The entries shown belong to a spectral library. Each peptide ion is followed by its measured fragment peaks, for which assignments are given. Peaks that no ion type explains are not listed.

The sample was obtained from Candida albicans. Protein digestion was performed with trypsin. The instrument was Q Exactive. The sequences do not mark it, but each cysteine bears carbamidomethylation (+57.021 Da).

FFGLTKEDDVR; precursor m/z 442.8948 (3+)
102.055 10 Imm-E
120.081 100 Imm-F
143.118 10 int. GL-CO
171.113 4 int. GL
175.119 6 y1+
205.097 2 int. FG
212.139 2 int. TK-H2O
230.150 5 int. TK
267.149 23 a2+
274.187 52 y2+
389.214 5 y3+
488.199 2 int. KEDD
504.243 6 y4+
633.284 25 y5+
761.378 21 y6+
862.426 31 y7+
975.501 4 y8+
1014.521 3 y9-H2O+
Conf.: 0.99

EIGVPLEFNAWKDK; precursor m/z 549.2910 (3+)
120.081 29 Imm-F
129.102 59 y1-H2O+
147.113 8 y1+
159.092 9 Imm-W
183.149 47 int. PL-CO
197.129 22 int. VP
211.144 23 int. PL
215.139 40 a2+
225.123 13 b2-H2O+
243.132 7 b2+
254.150 5 int. GVP
262.141 14 y2+
282.146 8 b3-H2O+
300.157 5 b3+
340.188 19 int. PLE
390.237 12 y3+
487.258 5 int. PLEF
575.802 6 y9++
576.312 18 y4+
647.353 11 y5+
672.336 5 int. PLEFNA
761.393 12 y6+
908.463 36 y7+
1019.493 17 y8-H2O+
1037.503 64 y8+
1150.590 34 y9+
1247.652 100 y10+
Conf.: 0.99

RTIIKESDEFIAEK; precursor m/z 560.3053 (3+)
120.081 10 Imm-F
129.102 48 y1-H2O+
130.086 20 y1-NH3+
147.113 23 y1+
258.144 16 y2-H2O+
276.156 12 y2+
343.245 9 a3+
347.193 27 y3+
371.239 47 b3+
456.330 45 a4+
460.275 14 y4+
484.324 92 b4+
607.343 15 y5+
612.418 34 b5+
723.452 30 b6-H2O+
736.395 13 y6+
741.462 7 b6+
828.496 9 b7+
851.422 7 y7+
938.446 33 y8+
943.531 21 b8+
1054.562 12 b9-H2O+
1067.484 15 y9+
1072.563 10 b9+
1191.639 34 a10+
1201.628 15 b10-H2O+
1219.630 27 b10+
1678.906 100 parent+
Conf.: 0.99